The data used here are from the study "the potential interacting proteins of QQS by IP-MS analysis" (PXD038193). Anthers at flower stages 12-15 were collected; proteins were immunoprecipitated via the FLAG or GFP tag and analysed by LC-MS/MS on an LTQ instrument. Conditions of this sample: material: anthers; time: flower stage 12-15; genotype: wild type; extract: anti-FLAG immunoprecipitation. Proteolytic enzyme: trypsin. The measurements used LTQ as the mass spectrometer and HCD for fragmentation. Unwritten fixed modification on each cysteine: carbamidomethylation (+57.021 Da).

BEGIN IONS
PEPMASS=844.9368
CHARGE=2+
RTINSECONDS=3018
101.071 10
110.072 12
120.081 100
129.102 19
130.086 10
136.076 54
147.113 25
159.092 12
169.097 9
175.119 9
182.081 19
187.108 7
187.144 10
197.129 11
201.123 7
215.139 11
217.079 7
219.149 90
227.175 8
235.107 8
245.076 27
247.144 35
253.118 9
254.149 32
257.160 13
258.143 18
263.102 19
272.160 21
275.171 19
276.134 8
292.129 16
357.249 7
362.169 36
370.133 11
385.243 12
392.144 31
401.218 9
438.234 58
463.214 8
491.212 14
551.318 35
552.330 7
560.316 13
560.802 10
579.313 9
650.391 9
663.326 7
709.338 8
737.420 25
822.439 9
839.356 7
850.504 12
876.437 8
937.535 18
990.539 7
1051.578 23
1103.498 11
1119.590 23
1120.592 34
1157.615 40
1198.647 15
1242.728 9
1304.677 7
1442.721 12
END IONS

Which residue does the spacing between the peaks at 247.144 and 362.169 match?
Here the gap is 115.025, a match for aspartate (D) with its residue mass of 115.027.

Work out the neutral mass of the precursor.
M = (m/z − 1.00728) × 2 = 1687.859 Da.

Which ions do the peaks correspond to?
{"120.081": "imm. F", "219.149": "a2", "438.234": "y3", "136.076": "imm. Y", "362.169": "b3", "551.318": "y4", "247.144": "b2", "392.144": "FDE internal", "245.076": "DE internal", "737.420": "y6", "147.113": "y1", "1051.578": "y9", "275.171": "y2", "263.102": "FD internal", "129.102": "y1-H2O", "258.143": "y2-NH3", "937.535": "y8", "292.129": "YQ internal", "1198.647": "y10", "491.212": "b4", "257.160": "y2-H2O", "1442.721": "y12", "850.504": "y7", "130.086": "y1-NH3", "101.071": "imm. Q", "650.391": "y5", "169.097": "SV-H2O internal", "235.107": "FD-CO internal", "201.123": "SL internal", "187.108": "SV internal", "839.356": "b7"}

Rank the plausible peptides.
{"VFDEFNSLSVIYQK": 0.90}

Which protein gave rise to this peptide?
Beta-adaptin-like protein A (BETAA-AD, Q9LDK9), residues 583 to 596 (shared; other genes: 1).

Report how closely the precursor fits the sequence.
The calculated m/z comes out at 844.9301, for an error of +7.9 ppm.

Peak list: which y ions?
y1, y2, y3, y4, y5, y6, y7, y8, y9, y10 and y12.